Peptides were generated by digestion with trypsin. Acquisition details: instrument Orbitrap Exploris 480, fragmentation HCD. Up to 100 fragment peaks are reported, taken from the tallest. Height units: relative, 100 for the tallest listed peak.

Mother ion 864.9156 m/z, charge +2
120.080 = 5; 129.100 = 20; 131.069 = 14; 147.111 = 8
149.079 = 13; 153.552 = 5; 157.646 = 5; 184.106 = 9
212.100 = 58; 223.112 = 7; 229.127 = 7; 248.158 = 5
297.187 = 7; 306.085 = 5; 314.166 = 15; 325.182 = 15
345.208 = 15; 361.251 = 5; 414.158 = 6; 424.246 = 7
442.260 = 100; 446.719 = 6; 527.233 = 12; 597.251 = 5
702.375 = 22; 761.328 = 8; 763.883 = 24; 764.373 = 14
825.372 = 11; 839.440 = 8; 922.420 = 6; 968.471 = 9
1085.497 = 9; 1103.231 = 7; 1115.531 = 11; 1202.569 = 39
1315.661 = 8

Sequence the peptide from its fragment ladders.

The uncharged mass of the precursor at m/z 864.9156 (2+) is 1727.817 Da.

The y ions, taken from the C-terminus, build up from water plus a proton (19.018):
y1 147.111: +128.093 = K
y2 248.158: +101.047 = T
y3 345.208: +97.050 = P
y4 442.260: +97.052 = P
y6 702.375: +260.115 = a gap consistent with L/I + M(+15.99), or P + Y
y7 839.440: +137.065 = H
y8 968.471: +129.031 = E
y9 1115.531: +147.060 = F
y10 1202.569: +87.038 = S
y11 1315.661: +113.092 = L/I
Gap from the last y ion to MH+: 413.16 = a gap, not read here

From the N-terminus, the b series, with one proton (1.007) as its origin:
b ion 414.158: +413.151 = a gap, not read here
b ion 527.233: +113.075 = L/I
b ion 761.328: +234.095 = a gap consistent with A + Y, or F + S, or H + P

The steps fix {413.151}LSFEH{260.115}PPTK, where a mass stands for residues that they leave open. Each L may be isoleucine.

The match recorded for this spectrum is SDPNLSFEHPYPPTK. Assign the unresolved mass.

413.151: SDPN, 413.155 by calculation
260.115: PY, 260.116 by calculation
Whole peptide: calculated 1727.816 Da, measured 1727.817.

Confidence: 0.99
Matched peaks: 147.111 is y1, 248.158 is y2, 345.208 is y3, 442.260 is y4, 702.375 is y6, 839.440 is y7, 968.471 is y8, 1115.531 is y9, 1202.569 is y10, 1315.661 is y11, 763.883 is y13^2, 414.158 is b4, 527.233 is b5, 761.328 is b7, 129.100 is y1-18, 424.246 is y4-18, 597.251 is b6-17, 184.106 is PN-28 internal, 212.100 is PN internal, 325.182 is PNL internal, 120.080 is imm(F)